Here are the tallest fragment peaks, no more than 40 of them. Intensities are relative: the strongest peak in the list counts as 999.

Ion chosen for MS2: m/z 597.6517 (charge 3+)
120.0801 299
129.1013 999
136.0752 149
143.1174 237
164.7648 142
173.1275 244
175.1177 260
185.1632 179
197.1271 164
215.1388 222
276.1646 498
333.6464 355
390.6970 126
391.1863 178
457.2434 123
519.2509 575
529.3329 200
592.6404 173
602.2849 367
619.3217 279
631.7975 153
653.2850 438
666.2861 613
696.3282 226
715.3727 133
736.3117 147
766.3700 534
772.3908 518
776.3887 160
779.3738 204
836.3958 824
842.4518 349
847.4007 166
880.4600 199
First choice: VKLTSPESLGLM[+15.9949]QDTR
Chance of being right: 90%
Formula: C75H131N21O27S
Precursor mass error: +4.9 ppm
Bond coverage: 9 of 15
Protein match: Eukaryotic translation initiation factor 3 subunit A (egl-45, P34339)
Position in protein: 223-238
Precursor neutral mass: 1789.933 Da
Order not shown by the fragments: V1-S5, P6-S8
Peak labels:
y1+: 175.12
internal LT-H2O: 197.13
internal LT: 215.14
y2+: 276.16
y5++: 333.65
y3+: 391.19
y4+: 519.25
b5+: 529.33
y5-CH4SO+: 602.28
y11++: 631.80
y5+: 666.29
y6-CH4SO+: 715.37
y7-CH4SO+: 772.39
y6+: 779.37
y7+: 836.40
b8+: 842.45

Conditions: Source organism: Caenorhabditis elegans. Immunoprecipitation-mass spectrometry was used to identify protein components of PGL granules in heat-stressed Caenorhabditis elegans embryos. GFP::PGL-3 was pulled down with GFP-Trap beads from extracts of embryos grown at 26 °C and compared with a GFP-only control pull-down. Conditions of this sample: material: embryos; treatment: heat stress (26 °C); extract: GFP-Trap immunoprecipitation. The protease used was trypsin. The measurements used Orbitrap Exploris 480 as the mass spectrometer and HCD for fragmentation.